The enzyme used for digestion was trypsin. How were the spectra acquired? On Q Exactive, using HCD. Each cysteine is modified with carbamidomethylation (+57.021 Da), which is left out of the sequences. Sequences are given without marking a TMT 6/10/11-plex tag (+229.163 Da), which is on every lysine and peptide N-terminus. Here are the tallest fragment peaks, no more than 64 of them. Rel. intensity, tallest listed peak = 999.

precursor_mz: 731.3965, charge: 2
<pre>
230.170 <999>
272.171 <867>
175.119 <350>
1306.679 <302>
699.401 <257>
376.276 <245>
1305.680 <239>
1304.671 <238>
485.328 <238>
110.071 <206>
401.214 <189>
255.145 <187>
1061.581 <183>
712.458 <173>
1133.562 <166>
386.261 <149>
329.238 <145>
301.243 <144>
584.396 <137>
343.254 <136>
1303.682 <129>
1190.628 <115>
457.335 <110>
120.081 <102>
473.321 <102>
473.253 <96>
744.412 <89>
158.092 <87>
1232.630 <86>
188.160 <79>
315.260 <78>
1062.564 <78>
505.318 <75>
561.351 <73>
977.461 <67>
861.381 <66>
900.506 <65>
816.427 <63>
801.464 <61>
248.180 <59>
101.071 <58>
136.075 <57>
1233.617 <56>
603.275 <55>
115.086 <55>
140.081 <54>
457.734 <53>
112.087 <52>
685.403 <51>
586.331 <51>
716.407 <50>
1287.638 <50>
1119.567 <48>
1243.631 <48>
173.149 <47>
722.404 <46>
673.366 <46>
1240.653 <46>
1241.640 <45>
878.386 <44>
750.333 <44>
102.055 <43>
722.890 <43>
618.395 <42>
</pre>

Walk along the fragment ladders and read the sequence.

With a charge of 2+, the precursor at m/z 731.3965 amounts to 1460.778 Da as a neutral molecule.

y ions: C-terminus first, starting mass water plus a proton (19.018):
y1 175.119: +156.101 = R
y2 272.171: +97.052 = P
y3 401.214: +129.043 = E
y5 603.275: +202.061 = a gap that fits A + M, or D + S (order open)
y6 750.333: +147.058 = F
y7 878.386: +128.053 = Q
y8 977.461: +99.075 = V
y? 1133.562: +156.101 = a gap that fits R, or G + V (order open)
Gap from the last y ion to MH+: 328.22 = V with the terminal +229.16

We read the b series from the N-terminus, starting from a proton (1.007):
b1 329.238: +328.231 = V with the terminal +229.16
b2 386.261: +57.023 = G
b3 485.328: +99.067 = V
b4 584.396: +99.068 = V
b5 712.458: +128.062 = Q
b? 1061.581: +349.123 = a gap that fits W + Y (order open)
b? 1190.628: +129.047 = E
How far from the last b ion to MH+ minus water? 253.15 = a gap that fits P + R (order open)

Putting the steps together: VGVVQF<gap 202.061>EPR. This is not a full sequence.

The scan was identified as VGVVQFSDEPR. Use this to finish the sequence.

202.061 = SD (calculated 202.059)
Whole peptide: calculated 1460.783 Da, measured 1460.778.

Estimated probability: 0.99
Ions assigned:
101.071,imm Q
102.055,imm E
112.087,imm R-17
120.081,imm F
158.092,y1-17
175.119,y1
230.170,intact tag
255.145,y2-17
272.171,y2
301.243,a1
329.238,b1
386.261,b2
401.214,y3
457.335,a3
485.328,b3
584.396,b4
603.275,y5
712.458,b5
722.404,parent-18^2+
722.890,parent-17^2+
750.333,y6
861.381,y7-17
878.386,y7
977.461,y8
1061.581,b8
1133.562,y10
1190.628,b9